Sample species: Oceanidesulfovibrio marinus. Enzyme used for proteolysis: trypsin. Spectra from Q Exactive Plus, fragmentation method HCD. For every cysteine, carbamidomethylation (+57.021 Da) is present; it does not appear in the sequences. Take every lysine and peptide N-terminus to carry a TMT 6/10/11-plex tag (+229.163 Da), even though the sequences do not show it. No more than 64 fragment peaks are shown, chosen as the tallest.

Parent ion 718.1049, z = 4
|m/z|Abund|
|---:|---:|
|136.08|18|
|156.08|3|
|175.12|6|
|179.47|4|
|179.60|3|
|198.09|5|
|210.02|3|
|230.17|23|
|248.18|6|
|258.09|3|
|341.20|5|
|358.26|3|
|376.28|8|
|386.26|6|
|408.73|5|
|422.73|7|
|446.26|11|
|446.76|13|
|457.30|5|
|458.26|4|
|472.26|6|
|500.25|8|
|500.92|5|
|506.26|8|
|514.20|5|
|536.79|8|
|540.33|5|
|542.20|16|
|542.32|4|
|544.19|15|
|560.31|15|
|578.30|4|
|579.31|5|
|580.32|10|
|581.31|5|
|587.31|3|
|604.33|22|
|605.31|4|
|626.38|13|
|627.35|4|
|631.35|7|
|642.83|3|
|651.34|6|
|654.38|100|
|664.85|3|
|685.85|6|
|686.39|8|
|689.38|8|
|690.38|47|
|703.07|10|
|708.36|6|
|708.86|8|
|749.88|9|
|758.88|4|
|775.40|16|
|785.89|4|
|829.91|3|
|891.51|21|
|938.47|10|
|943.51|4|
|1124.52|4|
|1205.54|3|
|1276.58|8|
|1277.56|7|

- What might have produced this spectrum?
  VHTNYVETQNTAASGEYGSAGSAGLR, almost certain, 99%

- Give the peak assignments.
  136.08 [Imm-Y], 175.12 [y1], 230.17 [whole tag], 341.20 [b4 2+], 422.73 [b5 2+], 472.26 [b6 2+], 536.79 [b7 2+], 560.31 [y6], 578.30 [b8-H2O 2+], 587.31 [b8 2+], 631.35 [y7], 642.83 [b9-NH3 2+], 651.34 [b9 2+], 708.36 [b10 2+], 708.86 [b10 2+ iso1], 749.88 [b11-H2O 2+], 758.88 [b11 2+], 775.40 [y9], 785.89 [b12-NH3 2+], 829.91 [b13 2+], 938.47 [y10], 943.51 [b6], 1124.52 [y12]

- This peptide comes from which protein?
  Right handed beta helix region (DQK91_12375, A0A6P1ZJR5), residues 314 to 339 (not unique: other genes encoding it, 1).